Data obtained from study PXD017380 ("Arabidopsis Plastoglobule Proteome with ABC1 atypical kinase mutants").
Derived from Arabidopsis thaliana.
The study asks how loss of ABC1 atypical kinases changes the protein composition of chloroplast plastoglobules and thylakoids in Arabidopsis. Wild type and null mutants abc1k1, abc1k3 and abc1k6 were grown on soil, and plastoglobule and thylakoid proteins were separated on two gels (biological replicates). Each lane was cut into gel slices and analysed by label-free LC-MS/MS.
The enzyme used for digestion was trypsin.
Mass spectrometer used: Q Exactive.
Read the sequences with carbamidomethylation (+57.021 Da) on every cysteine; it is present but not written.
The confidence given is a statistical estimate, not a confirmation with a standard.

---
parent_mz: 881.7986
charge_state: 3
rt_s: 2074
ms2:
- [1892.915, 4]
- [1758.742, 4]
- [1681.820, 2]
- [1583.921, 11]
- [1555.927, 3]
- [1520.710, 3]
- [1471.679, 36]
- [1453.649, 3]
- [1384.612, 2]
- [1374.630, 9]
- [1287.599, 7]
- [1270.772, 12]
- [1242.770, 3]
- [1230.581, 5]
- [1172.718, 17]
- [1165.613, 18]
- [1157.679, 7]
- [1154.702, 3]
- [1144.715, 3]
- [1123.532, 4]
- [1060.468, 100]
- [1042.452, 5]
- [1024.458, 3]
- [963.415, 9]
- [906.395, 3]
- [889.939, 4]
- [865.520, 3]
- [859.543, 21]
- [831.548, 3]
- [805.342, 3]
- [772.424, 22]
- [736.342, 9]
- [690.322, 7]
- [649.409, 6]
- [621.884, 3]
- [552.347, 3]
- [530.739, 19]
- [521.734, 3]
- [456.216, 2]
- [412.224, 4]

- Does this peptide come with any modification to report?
  Nope.

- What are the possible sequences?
  EAIPIKVGGPPLPSGGLPGTDNSDQAR
Conf.: high, 99%

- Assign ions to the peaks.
  - 1060.468: y10
- 1471.679: y15
- 530.739: y10++
- 1165.613: y24++
- 1172.718: b12
- 1583.921: b17
- 736.342: y15++
- 1374.630: y14
- 963.415: y9
- 690.322: y6
- 1287.599: y13
- 1042.452: y10-H2O
- 1230.581: y12
- 1892.915: y20
- 889.939: y18++
- 412.224: internal-PSGGL
- 906.395: y8
- 1154.702: b12-H2O
- 805.342: y7
- 865.520: b9
- 521.734: y10-H2O++
- 1144.715: a12
- 1555.927: a17
- 1681.820: y17